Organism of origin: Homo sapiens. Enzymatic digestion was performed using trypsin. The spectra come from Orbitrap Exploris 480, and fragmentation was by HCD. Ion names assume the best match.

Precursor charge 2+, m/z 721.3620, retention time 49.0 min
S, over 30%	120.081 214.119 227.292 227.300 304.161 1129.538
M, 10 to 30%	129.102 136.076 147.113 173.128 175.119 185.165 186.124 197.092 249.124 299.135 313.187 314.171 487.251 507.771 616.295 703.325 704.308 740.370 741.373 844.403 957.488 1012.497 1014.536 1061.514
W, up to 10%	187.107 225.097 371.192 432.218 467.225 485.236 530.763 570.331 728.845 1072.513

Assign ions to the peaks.
* 147.113 = y1
* 487.251 = y5
* 616.295 = y6
* 844.403 = y8
* 957.488 = y9
* 1072.513 = y10
* 1129.538 = y11
* 214.119 = b2
* 313.187 = b3
* 485.236 = b5
* 1012.497 = b10
* 129.102 = y1-H2O
* 187.107 = y2-NH3
* 197.092 = b2-NH3
* 467.225 = b5-H2O
* 186.124 = a2

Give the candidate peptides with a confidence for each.
VNVGDIDIEGPEGK - 0.99

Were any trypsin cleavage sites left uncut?
Missed sites: 0.

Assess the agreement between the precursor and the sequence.
Theoretical m/z 721.3621; mass error -0.1 ppm.